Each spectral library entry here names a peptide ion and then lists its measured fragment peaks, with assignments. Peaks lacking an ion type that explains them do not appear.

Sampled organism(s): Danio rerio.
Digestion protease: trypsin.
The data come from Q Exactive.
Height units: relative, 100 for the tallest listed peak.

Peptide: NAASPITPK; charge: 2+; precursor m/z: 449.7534
70.066 70 imm(P)
74.061 34 imm(T)
84.081 41 imm(K-NH3)
86.097 100 imm(L/I)
87.055 13 a1
129.102 59 y1-H2O
130.086 25 y1-NH3
147.112 46 y1
158.092 41 a2
186.087 23 b2
240.097 8 b3-NH3
244.165 40 y2
345.213 8 y3
555.353 11 y5
642.379 8 y6
713.423 9 y7
Match probability: 90%